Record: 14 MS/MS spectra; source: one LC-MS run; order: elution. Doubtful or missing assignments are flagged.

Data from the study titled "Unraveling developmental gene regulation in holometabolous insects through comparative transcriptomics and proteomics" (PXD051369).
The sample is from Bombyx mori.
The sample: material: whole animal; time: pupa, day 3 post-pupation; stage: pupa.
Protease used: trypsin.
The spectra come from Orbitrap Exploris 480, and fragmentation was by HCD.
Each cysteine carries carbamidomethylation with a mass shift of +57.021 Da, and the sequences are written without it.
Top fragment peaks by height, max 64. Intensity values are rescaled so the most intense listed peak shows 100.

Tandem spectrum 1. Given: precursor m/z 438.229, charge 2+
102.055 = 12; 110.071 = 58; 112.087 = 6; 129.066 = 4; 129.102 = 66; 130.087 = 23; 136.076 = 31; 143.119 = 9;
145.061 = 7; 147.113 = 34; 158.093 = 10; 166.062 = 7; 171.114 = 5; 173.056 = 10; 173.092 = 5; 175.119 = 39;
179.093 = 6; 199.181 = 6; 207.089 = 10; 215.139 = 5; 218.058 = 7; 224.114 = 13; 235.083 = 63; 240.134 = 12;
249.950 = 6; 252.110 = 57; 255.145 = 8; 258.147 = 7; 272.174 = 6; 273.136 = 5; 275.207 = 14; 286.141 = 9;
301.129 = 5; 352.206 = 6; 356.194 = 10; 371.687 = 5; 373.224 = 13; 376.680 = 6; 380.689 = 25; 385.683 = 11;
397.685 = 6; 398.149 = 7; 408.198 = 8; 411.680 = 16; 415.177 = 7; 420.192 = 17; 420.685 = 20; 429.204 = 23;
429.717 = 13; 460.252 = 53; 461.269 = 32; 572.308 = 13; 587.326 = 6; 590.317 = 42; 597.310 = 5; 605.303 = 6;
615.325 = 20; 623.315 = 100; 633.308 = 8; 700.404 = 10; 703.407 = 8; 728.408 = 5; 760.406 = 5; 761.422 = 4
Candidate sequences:
  N[Deamidated]GLEGEKK | 0.98
Chemical formula: C36H62N10O15 | Calculated mass: 874.4396 Da | Bonds covered: 6 of 7 | Precursor neutral mass: 874.443 Da
Interpreted peaks: 102.055 is immonium E, 129.102 is y1-H2O, 130.087 is y1-NH3, 145.061 is a2, 147.113 is y1, 173.056 is b2, 258.147 is a3, 275.207 is y2, 286.141 is b3, 352.206 is y6++, 398.149 is b4-NH3, 415.177 is b4, 429.717 is prec-NH3++, 461.269 is y4, 572.308 is y5-H2O, 590.317 is y5, 703.407 is y6, 760.406 is y7

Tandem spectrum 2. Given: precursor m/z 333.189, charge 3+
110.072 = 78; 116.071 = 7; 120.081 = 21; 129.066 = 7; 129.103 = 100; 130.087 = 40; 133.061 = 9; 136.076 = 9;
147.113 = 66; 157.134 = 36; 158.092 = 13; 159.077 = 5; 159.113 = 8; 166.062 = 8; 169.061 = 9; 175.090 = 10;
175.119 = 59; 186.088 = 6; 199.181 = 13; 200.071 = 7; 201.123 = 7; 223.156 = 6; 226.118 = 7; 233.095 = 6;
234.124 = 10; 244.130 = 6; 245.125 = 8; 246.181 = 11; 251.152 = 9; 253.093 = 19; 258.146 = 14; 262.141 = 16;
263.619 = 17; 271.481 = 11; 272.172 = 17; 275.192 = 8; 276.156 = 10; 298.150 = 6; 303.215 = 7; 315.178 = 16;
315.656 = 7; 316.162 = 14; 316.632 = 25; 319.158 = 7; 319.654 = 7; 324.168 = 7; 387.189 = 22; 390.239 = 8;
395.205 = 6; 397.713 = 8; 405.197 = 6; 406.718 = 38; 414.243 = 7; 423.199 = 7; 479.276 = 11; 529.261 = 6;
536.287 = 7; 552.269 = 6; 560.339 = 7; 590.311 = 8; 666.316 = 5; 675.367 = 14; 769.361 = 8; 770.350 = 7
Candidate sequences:
  ALHDGLKDK at M+1 | 0.99
Chemical formula: C43H73N13O14 | Calculated mass: 995.5400 Da | Bonds covered: 6 of 8 | Precursor neutral mass: 996.545 Da (M+1 peak)
Interpreted peaks: 110.072 is immonium H, 129.103 is y1-H2O, 130.087 is y1-NH3, 147.113 is y1, 157.134 is a2, 244.130 is y2-H2O, 262.141 is y2, 271.481 is y7+++, 390.239 is y3, 397.713 is y7-H2O++, 406.718 is y7++, 423.199 is LHDG internal, 560.339 is y5, 675.367 is y6

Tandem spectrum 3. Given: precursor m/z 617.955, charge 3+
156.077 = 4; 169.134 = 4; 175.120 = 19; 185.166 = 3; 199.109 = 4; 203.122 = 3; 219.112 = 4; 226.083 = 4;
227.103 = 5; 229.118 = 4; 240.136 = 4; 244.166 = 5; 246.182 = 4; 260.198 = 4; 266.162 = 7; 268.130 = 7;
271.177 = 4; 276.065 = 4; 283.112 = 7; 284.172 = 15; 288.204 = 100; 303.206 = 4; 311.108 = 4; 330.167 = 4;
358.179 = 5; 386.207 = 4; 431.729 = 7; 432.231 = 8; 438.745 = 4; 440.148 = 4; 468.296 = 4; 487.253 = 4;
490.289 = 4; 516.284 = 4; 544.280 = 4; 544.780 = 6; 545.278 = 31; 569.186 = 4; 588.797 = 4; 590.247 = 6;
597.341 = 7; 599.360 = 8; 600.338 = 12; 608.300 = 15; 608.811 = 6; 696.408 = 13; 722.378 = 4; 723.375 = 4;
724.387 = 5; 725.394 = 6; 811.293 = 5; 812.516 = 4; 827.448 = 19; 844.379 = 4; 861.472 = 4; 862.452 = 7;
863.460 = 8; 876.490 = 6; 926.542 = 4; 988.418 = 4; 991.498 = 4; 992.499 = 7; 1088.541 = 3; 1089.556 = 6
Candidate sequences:
  M[Oxidation]YEENQNVMVEALHK at M+1 | 0.99
Chemical formula: C78H123N21O27S2 | Calculated mass: 1849.8339 Da | Bonds covered: 9 of 14 | Precursor neutral mass: 1850.843 Da (M+1 peak)
Interpreted peaks: 266.162 is y2-H2O, 283.112 is a2, 284.172 is y2, 311.108 is b2, 440.148 is b3, 468.296 is y4, 569.186 is b4, 597.341 is y5, 696.408 is y6, 811.293 is b6, 827.448 is y7

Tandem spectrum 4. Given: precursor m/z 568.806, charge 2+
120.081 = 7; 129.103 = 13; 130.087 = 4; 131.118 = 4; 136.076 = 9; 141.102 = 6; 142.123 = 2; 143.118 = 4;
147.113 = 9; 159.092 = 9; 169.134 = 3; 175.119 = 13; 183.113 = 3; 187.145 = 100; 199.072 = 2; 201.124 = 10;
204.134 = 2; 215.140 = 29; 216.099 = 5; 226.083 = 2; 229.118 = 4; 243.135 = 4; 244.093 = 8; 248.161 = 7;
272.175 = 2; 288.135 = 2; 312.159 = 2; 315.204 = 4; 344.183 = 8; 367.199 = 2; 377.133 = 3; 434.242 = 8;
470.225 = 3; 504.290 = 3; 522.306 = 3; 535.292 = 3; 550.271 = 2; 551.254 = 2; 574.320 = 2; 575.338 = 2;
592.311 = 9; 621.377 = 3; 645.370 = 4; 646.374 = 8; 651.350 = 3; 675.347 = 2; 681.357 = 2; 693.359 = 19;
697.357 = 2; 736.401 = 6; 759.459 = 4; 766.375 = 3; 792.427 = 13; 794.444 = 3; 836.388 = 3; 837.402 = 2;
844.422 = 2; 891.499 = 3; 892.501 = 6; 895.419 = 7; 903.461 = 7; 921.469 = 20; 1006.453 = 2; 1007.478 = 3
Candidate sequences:
  TLEVTGTWTK at M+1 | 0.99
Chemical formula: C51H82N12O17 | Calculated mass: 1134.5921 Da | Bonds covered: 8 of 9 | Precursor neutral mass: 1135.597 Da (M+1 peak)
Interpreted peaks: 129.103 is y1-H2O, 130.087 is y1-NH3, 147.113 is y1, 159.092 is immonium W, 183.113 is VT-H2O internal, 187.145 is a2, 201.124 is VT internal, 215.140 is b2, 229.118 is EV internal, 243.135 is LE internal, 248.161 is y2, 288.135 is TW internal, 344.183 is b3, 434.242 is y3, 535.292 is y4, 592.311 is y5, 675.347 is y6-H2O, 693.359 is y6, 792.427 is y7, 903.461 is y8-H2O, 921.469 is y8

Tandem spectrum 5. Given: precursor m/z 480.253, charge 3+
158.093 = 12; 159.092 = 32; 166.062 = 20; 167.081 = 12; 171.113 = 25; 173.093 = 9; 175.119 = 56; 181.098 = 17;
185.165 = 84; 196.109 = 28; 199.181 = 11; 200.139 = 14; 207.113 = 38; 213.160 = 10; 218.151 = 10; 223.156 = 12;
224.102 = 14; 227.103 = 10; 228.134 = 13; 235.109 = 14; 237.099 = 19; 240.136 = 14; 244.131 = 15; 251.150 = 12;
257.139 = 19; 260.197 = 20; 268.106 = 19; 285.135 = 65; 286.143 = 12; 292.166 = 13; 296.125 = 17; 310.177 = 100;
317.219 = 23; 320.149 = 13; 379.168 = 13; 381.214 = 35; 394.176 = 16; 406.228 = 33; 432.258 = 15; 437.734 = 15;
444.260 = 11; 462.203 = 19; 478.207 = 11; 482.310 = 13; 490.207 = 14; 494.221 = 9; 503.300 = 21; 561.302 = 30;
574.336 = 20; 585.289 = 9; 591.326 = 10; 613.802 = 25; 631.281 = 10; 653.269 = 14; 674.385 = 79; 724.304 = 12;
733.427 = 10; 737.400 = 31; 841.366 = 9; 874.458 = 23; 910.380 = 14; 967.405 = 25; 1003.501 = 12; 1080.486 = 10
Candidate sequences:
  VIGS[Dehydrated]PEHYAWGIK | 0.85
  anything else | 0.15
Chemical formula: C69H99N17O17 | Calculated mass: 1437.7405 Da | Bonds covered: 9 of 12 | Precursor neutral mass: 1437.737 Da
Interpreted peaks: 159.092 is immonium W, 185.165 is a2, 213.160 is b2, 224.102 is GS[Dehydrated]P internal, 240.136 is IGS[Dehydrated] internal, 260.197 is y2, 296.125 is S[Dehydrated]PE internal, 317.219 is y3, 437.734 is y7++, 478.207 is YAWG internal, 503.300 is y4, 574.336 is y5, 585.289 is y10++, 613.802 is y11++, 737.400 is y6, 874.458 is y7, 1003.501 is y8

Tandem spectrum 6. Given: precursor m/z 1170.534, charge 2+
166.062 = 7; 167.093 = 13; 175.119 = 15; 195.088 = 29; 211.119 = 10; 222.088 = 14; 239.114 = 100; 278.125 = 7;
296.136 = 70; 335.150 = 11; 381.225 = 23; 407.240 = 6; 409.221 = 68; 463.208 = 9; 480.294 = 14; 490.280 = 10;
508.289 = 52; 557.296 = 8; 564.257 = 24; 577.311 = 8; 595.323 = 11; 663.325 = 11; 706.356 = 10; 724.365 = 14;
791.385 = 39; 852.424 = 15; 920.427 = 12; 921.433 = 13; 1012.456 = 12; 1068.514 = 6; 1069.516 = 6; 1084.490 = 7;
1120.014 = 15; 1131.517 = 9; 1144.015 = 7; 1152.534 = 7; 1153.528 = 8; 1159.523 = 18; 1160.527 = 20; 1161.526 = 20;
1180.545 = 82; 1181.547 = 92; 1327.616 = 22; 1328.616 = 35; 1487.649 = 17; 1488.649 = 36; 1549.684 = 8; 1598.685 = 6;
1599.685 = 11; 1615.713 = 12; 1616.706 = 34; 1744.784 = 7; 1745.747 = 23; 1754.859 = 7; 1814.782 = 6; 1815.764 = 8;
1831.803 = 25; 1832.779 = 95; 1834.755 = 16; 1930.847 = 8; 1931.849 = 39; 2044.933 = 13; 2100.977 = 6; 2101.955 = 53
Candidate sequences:
  THGLVSEQCFPYEGAVTQCR at M+1 | 0.99
Chemical formula: C99H151N29O33S2 | Calculated mass: 2338.0471 Da | Bonds covered: 16 of 19 | Precursor neutral mass: 2339.053 Da (M+1 peak)
Interpreted peaks: 167.093 is HG-CO internal, 175.119 is y1, 195.088 is HG internal, 211.119 is a2, 239.114 is b2, 278.125 is b3-H2O, 296.136 is b3, 335.150 is y2, 381.225 is a4, 407.240 is HGLV internal, 409.221 is b4, 463.208 is y3, 480.294 is a5, 490.280 is b5-H2O, 508.289 is b5, 564.257 is y4, 577.311 is b6-H2O, 595.323 is b6, 663.325 is y5, 706.356 is b7-H2O, 724.365 is b7, 791.385 is y7, 852.424 is b8, 920.427 is y8, 921.433 is y8 M+1, 1012.456 is b9, 1159.523 is b10, 1160.527 is b10 M+1, 1161.526 is prec-NH3++, 1180.545 is y10, 1181.547 is y10 M+1, 1327.616 is y11, 1328.616 is y11 M+1, 1487.649 is y12, 1488.649 is y12 M+1, 1598.685 is y13-NH3, 1599.685 is y13-NH3 M+1, 1615.713 is y13, 1616.706 is y13 M+1, 1930.847 is y16, 1931.849 is y16 M+1

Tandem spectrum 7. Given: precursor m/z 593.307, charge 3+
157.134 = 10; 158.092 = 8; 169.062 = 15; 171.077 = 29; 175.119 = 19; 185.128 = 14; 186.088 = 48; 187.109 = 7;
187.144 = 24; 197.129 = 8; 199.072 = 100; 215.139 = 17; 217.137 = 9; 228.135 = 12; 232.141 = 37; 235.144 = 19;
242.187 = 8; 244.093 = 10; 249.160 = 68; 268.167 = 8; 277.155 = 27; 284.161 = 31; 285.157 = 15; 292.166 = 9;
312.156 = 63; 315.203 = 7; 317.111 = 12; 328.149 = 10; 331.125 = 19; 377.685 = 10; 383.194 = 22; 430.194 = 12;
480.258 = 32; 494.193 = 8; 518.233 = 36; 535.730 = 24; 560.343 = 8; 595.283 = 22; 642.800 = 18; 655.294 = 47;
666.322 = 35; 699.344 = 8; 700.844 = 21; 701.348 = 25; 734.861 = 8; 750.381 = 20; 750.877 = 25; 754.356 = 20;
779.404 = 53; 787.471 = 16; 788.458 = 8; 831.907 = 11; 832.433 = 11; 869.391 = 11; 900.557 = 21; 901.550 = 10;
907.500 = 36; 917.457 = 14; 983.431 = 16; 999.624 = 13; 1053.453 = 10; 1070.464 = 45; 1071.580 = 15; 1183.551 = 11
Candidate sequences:
  IYVSDQYKLADAFSR at M+2 | 0.99
Chemical formula: C81H122N20O25 | Calculated mass: 1774.8890 Da | Bonds covered: 9 of 14 | Precursor neutral mass: 1776.899 Da (M+2 peak)
Interpreted peaks: 158.092 is y1-NH3, 175.119 is y1, 249.160 is a2, 277.155 is b2, 331.125 is SDQ internal, 430.194 is VSDQ internal, 480.258 is y4, 595.283 is y5, 666.322 is y6, 700.844 is y12++, 701.348 is y12++ M+1, 750.381 is y13++, 750.877 is y13++ M+1, 779.404 is y7, 831.907 is y14++, 907.500 is y8

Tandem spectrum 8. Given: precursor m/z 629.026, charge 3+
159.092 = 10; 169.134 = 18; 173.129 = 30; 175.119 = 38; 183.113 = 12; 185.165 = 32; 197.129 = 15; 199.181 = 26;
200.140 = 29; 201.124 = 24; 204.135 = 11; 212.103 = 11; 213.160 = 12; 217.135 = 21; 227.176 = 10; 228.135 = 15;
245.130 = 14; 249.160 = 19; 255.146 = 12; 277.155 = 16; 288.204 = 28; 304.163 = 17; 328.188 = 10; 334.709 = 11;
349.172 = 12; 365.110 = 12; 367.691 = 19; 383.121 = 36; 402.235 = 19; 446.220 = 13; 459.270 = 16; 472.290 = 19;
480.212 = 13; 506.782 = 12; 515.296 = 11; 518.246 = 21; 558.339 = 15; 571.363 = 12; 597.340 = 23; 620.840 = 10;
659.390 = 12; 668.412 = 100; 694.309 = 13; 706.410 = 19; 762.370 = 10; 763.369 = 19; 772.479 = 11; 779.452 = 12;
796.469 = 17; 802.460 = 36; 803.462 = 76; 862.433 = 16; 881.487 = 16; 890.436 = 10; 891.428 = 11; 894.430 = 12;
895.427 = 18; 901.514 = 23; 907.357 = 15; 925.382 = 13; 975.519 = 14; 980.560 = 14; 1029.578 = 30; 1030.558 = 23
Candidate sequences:
  VLDYKNELIQPVVTPR at M+1 | 0.99
Chemical formula: C86H142N22O25 | Calculated mass: 1883.0516 Da | Bonds covered: 9 of 15 | Precursor neutral mass: 1884.056 Da (M+1 peak)
Interpreted peaks: 175.119 is y1, 185.165 is a2, 213.160 is b2, 228.135 is y4-NH3++, 255.146 is y2-NH3, 328.188 is b3, 334.709 is y6++, 472.290 is y4, 571.363 is y5, 668.412 is y6, 796.469 is y7, 862.433 is b7, 975.519 is b8

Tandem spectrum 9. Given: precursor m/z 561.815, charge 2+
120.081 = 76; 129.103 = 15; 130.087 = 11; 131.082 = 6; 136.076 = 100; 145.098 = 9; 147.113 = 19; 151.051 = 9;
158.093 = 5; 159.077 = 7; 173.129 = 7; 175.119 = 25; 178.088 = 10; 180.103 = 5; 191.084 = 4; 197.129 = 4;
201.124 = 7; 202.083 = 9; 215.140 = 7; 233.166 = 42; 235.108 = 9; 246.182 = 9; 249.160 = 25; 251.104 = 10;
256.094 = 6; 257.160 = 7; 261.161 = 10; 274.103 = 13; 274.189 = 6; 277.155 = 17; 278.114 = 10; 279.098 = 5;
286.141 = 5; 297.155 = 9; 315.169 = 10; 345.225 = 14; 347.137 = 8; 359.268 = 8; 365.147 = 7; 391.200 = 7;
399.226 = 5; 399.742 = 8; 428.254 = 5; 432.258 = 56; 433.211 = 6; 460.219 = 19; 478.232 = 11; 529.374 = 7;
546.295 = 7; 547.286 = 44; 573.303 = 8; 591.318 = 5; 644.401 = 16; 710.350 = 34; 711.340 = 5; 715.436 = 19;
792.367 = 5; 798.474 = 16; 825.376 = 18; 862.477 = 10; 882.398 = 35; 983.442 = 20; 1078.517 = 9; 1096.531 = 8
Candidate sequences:
  FLM[Oxidation]AN[Deamidated]GLLVK | 0.95
Chemical formula: C52H87N11O14S | Calculated mass: 1121.6155 Da | Bonds covered: 7 of 9 | Precursor neutral mass: 1121.615 Da
Interpreted peaks: 120.081 is immonium F, 129.103 is y1-H2O, 130.087 is y1-NH3, 147.113 is y1, 233.166 is a2, 246.182 is y2, 261.161 is b2, 286.141 is N[Deamidated]GL internal, 359.268 is y3, 399.226 is N[Deamidated]GLL internal, 529.374 is y5, 644.401 is y6, 715.436 is y7, 798.474 is y8-CH4SO, 862.477 is y8

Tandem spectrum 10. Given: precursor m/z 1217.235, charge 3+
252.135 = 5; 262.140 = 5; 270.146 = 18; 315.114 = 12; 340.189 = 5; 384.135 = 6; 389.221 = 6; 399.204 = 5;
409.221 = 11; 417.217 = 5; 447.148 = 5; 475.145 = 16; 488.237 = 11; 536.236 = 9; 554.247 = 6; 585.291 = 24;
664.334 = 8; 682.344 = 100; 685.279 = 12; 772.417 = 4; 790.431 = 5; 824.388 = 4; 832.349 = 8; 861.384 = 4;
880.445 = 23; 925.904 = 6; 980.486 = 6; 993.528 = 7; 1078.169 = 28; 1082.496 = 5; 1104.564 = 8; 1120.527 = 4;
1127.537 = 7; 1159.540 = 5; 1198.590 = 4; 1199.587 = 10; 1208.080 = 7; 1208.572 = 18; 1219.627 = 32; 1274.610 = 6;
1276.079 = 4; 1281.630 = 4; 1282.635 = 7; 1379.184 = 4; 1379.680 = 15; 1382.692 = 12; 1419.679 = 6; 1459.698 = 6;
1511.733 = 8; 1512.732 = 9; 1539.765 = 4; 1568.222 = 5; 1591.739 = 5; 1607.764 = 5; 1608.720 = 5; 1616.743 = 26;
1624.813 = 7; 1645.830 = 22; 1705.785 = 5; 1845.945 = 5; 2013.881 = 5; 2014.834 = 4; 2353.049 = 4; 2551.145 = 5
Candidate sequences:
  TAPFPGCCPIFTCEEGAKLEYPELPTPPPEDK at M+2 | 0.90
Chemical formula: C163H243N37O52S3 | Calculated mass: 3646.6670 Da | Bonds covered: 13 of 31 | Precursor neutral mass: 3648.683 Da (M+2 peak)
Interpreted peaks: 252.135 is b3-H2O, 262.140 is y2, 270.146 is b3, 315.114 is PGC internal, 340.189 is PEL internal, 389.221 is a4, 399.204 is b4-H2O, 417.217 is b4, 475.145 is PGCC internal, 488.237 is y4, 536.236 is PPPED internal, 585.291 is y5, 664.334 is y6-H2O, 682.344 is y6, 685.279 is PGCCPI internal, 880.445 is y8, 993.528 is y9, 1104.564 is y10-H2O, 1219.627 is y11, 1379.184 is y24++, 1379.680 is y24++ M+1, 1382.692 is y12, 1511.733 is y13, 1512.732 is y13 M+1, 1624.813 is y14

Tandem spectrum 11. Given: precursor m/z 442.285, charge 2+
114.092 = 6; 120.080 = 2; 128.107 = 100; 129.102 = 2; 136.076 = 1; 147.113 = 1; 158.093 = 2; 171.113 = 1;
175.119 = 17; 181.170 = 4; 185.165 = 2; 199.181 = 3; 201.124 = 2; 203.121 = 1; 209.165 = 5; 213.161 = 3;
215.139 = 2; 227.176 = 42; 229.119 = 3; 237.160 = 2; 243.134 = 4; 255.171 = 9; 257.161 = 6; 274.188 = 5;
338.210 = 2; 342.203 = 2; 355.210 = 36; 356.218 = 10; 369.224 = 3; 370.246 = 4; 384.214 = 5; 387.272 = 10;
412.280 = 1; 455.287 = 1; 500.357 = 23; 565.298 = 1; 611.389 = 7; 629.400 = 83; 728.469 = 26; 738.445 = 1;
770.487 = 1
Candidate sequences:
  [Acetyl]-LVEILVR | 0.85
  anything else | 0.15
Chemical formula: C41H74N10O11 | Calculated mass: 882.5539 Da | Bonds covered: 6 of 6 | Precursor neutral mass: 882.555 Da
Interpreted peaks: 128.107 is a1, 158.093 is y1-NH3, 175.119 is y1, 185.165 is LV-CO internal, 201.124 is VE-CO internal, 213.161 is LV internal, 215.139 is EI-CO internal, 227.176 is a2, 229.119 is VE internal, 237.160 is b2-H2O, 243.134 is EI internal, 255.171 is b2, 257.161 is y2-NH3, 274.188 is y2, 342.203 is VEI internal, 356.218 is a3, 370.246 is y3-NH3, 384.214 is b3, 387.272 is y3, 455.287 is VEIL internal, 500.357 is y4, 611.389 is y5-H2O, 629.400 is y5, 728.469 is y6

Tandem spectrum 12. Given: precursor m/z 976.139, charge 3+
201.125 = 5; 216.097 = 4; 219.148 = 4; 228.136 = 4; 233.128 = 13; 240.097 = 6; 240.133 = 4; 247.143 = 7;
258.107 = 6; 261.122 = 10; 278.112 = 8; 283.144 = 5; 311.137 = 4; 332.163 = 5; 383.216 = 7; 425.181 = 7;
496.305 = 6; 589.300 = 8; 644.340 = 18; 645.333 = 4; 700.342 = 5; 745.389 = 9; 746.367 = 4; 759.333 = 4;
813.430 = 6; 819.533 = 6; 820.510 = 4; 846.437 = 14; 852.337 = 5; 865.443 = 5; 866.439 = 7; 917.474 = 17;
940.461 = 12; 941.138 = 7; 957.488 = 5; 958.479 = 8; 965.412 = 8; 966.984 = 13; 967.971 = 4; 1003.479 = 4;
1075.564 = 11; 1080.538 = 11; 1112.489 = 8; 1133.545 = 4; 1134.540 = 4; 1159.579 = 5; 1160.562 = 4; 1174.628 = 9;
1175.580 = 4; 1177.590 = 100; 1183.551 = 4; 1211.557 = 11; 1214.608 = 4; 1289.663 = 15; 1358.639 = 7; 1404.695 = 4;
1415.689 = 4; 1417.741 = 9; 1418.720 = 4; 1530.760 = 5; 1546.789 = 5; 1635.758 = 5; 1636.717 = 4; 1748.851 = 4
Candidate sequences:
  GYKDDTGDIFVFYNIPYATTPTGVDR at M+1 | 0.98
Chemical formula: C134H193N31O43 | Calculated mass: 2924.3869 Da | Bonds covered: 13 of 25 | Precursor neutral mass: 2925.395 Da (M+1 peak)
Interpreted peaks: 228.136 is NI internal, 233.128 is PY-CO internal, 261.122 is PY internal, 332.163 is b3-NH3, 589.300 is y11++, 644.340 is y6, 745.389 is y7, 846.437 is y8, 852.337 is b8, 917.474 is y9, 965.412 is b9, 1080.538 is y10, 1112.489 is b10, 1159.579 is y11-H2O, 1160.562 is y11-NH3, 1177.590 is y11, 1211.557 is b11, 1358.639 is b12, 1404.695 is y13, 1635.758 is b14, 1748.851 is b15

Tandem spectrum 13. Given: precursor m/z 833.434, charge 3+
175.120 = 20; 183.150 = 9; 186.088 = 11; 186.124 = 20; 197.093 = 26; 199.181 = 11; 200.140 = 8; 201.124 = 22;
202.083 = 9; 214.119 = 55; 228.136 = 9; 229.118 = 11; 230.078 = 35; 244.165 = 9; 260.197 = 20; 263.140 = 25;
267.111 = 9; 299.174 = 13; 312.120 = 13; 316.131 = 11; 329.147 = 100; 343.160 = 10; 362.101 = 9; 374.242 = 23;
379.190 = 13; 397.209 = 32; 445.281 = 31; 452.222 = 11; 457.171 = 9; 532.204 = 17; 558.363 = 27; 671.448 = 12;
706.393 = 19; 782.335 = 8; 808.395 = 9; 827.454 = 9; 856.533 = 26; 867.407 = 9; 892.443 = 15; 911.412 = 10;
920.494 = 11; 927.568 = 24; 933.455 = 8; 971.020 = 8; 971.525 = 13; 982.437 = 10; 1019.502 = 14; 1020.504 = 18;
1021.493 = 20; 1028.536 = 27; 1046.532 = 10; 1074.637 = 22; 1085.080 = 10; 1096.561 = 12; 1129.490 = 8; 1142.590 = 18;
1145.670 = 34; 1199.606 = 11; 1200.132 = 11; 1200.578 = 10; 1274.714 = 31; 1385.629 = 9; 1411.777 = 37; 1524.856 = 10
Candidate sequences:
  VNDIDTWEIHEAFAGQILANLK at M+1 | 0.99
Chemical formula: C113H173N29O35 | Calculated mass: 2496.2649 Da | Bonds covered: 19 of 21 | Precursor neutral mass: 2497.280 Da (M+1 peak)
Interpreted peaks: 186.088 is GQ internal, 186.124 is a2, 197.093 is b2-NH3, 200.140 is NL-CO internal, 201.124 is DI-CO internal, 202.083 is ND-CO internal, 214.119 is b2, 228.136 is NL internal, 229.118 is DI internal, 230.078 is ND internal, 260.197 is y2, 267.111 is HE internal, 299.174 is GQI internal, 312.120 is b3-NH3, 316.131 is WE internal, 329.147 is b3, 343.160 is NDI internal, 374.242 is y3, 445.281 is y4, 532.204 is DTWE internal, 558.363 is y5, 671.448 is y6, 706.393 is y13++, 827.454 is y15++, 856.533 is y8, 920.494 is y16++, 927.568 is y9, 971.020 is y17++, 971.525 is y17++ M+1, 1028.536 is y18++, 1074.637 is y10, 1085.080 is y19++, 1142.590 is y20++, 1145.670 is y11, 1199.606 is y21++, 1274.714 is y12, 1411.777 is y13, 1524.856 is y14

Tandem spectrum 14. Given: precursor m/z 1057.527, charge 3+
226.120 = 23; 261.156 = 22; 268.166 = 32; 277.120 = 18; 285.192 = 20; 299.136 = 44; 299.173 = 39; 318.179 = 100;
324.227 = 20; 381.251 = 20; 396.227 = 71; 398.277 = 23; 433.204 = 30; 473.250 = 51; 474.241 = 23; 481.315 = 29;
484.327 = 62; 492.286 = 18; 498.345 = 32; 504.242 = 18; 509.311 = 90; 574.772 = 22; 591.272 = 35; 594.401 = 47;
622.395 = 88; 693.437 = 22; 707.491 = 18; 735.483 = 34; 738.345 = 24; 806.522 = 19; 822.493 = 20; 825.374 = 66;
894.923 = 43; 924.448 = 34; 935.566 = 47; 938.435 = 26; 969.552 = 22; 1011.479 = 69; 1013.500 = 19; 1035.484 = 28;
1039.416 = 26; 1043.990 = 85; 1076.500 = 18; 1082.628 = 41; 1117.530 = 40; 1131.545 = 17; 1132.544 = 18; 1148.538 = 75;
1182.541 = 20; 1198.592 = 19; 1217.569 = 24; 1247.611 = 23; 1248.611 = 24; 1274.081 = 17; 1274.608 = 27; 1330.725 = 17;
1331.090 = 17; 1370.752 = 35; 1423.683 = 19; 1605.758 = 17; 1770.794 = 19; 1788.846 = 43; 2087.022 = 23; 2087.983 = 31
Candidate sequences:
  LPLGQLLAEFPNSPSGGGWVHSVSFSADGNK at M+2 | 0.75
  LPLGQLLAEFPN[Deamidated]SPSGGGWVHSVSFSADGNK at M+1 | 0.15
Either deamidation, or the instrument picked a heavier isotope.
Precursor neutral mass: 3169.559 Da (M+2 peak)
Interpreted peaks for the first candidate: 261.156 is y2, 268.166 is PLG internal, 277.120 is EF internal, 299.136 is PNS internal, 299.173 is LGQ internal, 318.179 is y3, 324.227 is b3, 381.251 is b4, 396.227 is PLGQ internal, 433.204 is y4, 481.315 is a5, 492.286 is b5-NH3, 504.242 is y5, 509.311 is b5, 574.772 is y11++, 591.272 is y6, 594.401 is a6, 622.395 is b6, 735.483 is b7, 738.345 is y7, 806.522 is b8, 825.374 is y8, 894.923 is y18++, 924.448 is y9, 935.566 is b9, 938.435 is y19++, 1011.479 is y10, 1035.484 is y21-NH3++, 1043.990 is y21++, 1082.628 is b10, 1117.530 is y22++, 1148.538 is y11, 1217.569 is y24++, 1247.611 is y12, 1248.611 is y12 M+1, 1274.081 is y25++, 1788.846 is y18